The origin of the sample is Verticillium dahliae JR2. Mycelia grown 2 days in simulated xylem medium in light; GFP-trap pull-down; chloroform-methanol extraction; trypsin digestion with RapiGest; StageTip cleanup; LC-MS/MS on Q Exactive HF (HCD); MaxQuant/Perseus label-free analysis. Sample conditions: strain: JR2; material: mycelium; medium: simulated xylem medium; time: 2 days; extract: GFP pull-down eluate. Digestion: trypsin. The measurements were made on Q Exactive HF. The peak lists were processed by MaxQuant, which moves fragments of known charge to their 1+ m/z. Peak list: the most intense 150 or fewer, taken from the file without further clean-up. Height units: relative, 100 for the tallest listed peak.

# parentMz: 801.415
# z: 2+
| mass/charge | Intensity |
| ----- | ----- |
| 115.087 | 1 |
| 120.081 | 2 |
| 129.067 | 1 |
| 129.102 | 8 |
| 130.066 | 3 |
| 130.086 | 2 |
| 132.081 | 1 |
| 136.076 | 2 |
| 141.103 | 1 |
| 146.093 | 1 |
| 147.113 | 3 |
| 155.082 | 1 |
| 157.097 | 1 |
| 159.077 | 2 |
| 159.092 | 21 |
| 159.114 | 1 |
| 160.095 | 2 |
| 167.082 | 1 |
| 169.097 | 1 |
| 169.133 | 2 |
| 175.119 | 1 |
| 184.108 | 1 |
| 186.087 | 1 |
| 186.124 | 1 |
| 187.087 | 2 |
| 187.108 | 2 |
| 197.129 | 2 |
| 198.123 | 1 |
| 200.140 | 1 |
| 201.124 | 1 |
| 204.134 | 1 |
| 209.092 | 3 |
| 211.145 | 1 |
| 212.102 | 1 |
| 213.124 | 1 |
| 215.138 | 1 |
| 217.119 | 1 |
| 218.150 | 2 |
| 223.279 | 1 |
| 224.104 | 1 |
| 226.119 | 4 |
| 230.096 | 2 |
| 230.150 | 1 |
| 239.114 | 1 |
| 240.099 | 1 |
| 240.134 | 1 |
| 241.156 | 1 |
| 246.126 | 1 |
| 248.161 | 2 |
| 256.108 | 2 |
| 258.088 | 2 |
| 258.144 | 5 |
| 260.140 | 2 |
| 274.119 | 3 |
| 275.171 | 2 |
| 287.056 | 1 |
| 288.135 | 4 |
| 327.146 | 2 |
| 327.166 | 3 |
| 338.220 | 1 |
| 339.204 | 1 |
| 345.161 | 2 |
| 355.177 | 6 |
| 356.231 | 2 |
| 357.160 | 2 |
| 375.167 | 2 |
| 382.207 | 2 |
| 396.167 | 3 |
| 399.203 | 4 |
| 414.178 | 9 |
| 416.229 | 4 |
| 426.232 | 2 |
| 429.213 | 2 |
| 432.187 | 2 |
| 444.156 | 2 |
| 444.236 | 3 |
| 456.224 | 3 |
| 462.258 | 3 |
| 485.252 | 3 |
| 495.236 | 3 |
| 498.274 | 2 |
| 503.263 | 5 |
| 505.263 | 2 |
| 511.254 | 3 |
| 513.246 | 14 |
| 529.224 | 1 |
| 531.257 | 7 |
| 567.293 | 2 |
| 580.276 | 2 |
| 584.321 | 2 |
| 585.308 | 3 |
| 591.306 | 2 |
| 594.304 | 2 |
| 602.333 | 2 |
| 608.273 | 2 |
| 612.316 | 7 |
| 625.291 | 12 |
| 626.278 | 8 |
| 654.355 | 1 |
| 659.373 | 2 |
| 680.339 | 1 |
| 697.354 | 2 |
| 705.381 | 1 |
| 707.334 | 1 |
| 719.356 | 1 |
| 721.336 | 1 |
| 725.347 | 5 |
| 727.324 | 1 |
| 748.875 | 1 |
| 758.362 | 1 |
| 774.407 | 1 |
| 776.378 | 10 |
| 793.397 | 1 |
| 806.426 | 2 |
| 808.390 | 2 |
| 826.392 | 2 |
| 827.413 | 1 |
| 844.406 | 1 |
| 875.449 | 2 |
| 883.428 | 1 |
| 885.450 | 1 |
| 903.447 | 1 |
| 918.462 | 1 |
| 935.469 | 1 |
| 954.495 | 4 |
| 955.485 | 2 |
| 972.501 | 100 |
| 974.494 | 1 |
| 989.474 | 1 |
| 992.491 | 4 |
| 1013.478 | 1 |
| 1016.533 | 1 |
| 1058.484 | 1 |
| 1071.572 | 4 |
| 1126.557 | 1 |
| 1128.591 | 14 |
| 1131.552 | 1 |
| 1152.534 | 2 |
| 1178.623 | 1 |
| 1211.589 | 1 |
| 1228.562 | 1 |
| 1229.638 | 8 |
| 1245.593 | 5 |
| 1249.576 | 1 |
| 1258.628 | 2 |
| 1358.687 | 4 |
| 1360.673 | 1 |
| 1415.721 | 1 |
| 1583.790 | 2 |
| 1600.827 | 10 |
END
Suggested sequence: VSWTGVPVGQEDVTK - 0.99
Modifications: none; Chemical formula: C71H112N18O24; Share of listed intensity explained: 60%; Cleavages seen: 11 of 14; From protein: Activator of Hsp90 ATPase AHSA1-like N-terminal domain-containing protein (BJF96_g2998, A0A2J8EUH5); Location: 290-304; Taxon: Verticillium dahliae; Observed mass: 1600.815 Da
Peak assignments: 147.113 is y1, 248.161 is y2, 462.258 is y4, 719.356 is y6, 776.378 is y7, 875.449 is y8, 972.501 is y9, 1071.572 is y10, 1128.591 is y11, 1229.638 is y12, 1415.721 is y13, 187.108 is b2, 531.257 is b5, 129.102 is y1-H2O, 130.086 is y1-NH3, 230.150 is y2-H2O, 758.362 is y7-H2O, 954.495 is y9-H2O, 169.097 is b2-H2O, 355.177 is b3-H2O, 456.224 is b4-H2O, 513.246 is b5-H2O, 612.316 is b6-H2O, 159.114 is a2, 503.263 is a5, 157.097 is internal-GV, 159.077 is internal-TG, 169.133 is internal-VP-CO, 186.087 is internal-GQ, 197.129 is internal-VP, 201.124 is internal-VT, 240.134 is internal-TGV-H2O, 246.126 is internal-SW-CO, 256.108 is internal-SW-H2O, 258.144 is internal-TGV, 260.140 is internal-WT-CO, 274.119 is internal-SW, 288.135 is internal-WT, 375.167 is internal-SWT, 382.207 is internal-PVGQ, 432.187 is internal-SWTG, 511.254 is internal-PVGQE, 626.278 is internal-PVGQED, 159.092 is immonium W, 160.095 is immonium W+i